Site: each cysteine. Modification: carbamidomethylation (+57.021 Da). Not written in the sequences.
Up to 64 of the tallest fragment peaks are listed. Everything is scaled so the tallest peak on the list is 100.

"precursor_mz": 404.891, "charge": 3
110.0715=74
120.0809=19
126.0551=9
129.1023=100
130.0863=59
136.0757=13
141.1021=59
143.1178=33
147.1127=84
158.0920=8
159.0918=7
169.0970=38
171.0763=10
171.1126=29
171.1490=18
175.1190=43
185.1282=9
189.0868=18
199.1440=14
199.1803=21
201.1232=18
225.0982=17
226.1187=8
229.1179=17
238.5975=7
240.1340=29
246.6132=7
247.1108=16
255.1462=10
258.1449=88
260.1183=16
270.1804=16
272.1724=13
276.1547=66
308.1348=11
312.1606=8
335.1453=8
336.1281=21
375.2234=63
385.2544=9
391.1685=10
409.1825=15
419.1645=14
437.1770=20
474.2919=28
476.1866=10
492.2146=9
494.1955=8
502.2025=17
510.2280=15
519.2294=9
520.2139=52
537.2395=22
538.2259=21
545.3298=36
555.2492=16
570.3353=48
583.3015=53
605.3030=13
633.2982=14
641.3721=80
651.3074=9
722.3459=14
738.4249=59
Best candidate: QSHTTIAVVEK [0.99]
Mods: none
Calculated monoisotopic mass: 1211.6510 Da
Share of listed intensity explained: 44%
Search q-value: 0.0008
Measured neutral mass: 1211.651 Da
Fragment ions: 147.1127: y(1) | 276.1547: y(2) | 375.2234: y(3) | 474.2919: y(4) | 545.3298: y(5) | 555.2492: b(5) | 129.1023: y(1)-H2O | 130.0863: y(1)-NH3 | 258.1449: y(2)-H2O | 335.1453: b(3)-H2O | 336.1281: b(3)-NH3 | 437.1770: b(4)-NH3 | 537.2395: b(5)-H2O | 538.2259: b(5)-NH3 | 651.3074: b(6)-NH3 | 722.3459: b(7)-NH3 | 270.1804: internal AVV | 110.0715: immonium H

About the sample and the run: Organisms in this study: Spodoptera frugiperda and Trichoplusia ni. Sample conditions: strain: Sf21; material: cells; extract: tryptic peptides, high pH reversed-phase prefractionated; method: MaxQuant Andromeda peak list, HCD FTMS. Proteins were cut into peptides with trypsin. Peaks come from MaxQuant's processed lists, in which most multiply charged fragments are given as 1+.